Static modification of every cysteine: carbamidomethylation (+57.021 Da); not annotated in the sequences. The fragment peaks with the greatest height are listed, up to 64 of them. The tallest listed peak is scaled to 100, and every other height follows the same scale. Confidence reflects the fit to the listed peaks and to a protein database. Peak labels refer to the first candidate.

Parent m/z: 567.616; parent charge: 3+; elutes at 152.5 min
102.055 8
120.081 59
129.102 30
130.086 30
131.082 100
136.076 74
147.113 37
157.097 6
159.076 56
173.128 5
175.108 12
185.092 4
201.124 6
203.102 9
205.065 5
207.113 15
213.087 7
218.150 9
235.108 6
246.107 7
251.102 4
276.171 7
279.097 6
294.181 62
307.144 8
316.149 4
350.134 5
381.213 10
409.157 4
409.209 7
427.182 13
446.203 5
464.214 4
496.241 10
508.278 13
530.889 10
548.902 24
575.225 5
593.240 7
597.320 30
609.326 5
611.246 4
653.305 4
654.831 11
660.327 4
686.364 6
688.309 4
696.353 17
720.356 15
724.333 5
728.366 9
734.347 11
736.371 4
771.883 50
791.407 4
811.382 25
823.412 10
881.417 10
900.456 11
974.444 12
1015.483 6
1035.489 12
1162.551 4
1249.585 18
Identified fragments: 147.113 y1 +K, 294.181 y2 +F, 409.209 y3 +D, 508.278 y4 +V, 720.356 y6 +PD, 597.320 y10²⁺, 654.831 y11²⁺ +D, 728.366 y12²⁺ +F, 771.883 y13²⁺ +S, 159.076 b2 +SA, 246.107 b3 +S, 129.102 y1-H2O, 130.086 y1-NH3, 276.171 y2-H2O, 131.082 a2, 185.092 int(PD-CO), 207.113 int(SF-CO), 213.087 int(PD), 235.108 int(SF), 350.134 int(SFD), 427.182 int(PDVD), 120.081 immonium F
Peptide: SASFDFRVAPDVDFK (secure)
Calculated mass: 1699.8206 Da; Intensity explained: 58%; Cleavages seen: 9 of 14; Protein match: Aminoacylase-1 (ACY1, Q03154); Location: 270-284; Organism: Homo sapiens

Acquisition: The sample was taken from Homo sapiens. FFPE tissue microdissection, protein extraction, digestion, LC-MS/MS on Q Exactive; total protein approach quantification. The spectra were recorded with HCD fragmentation.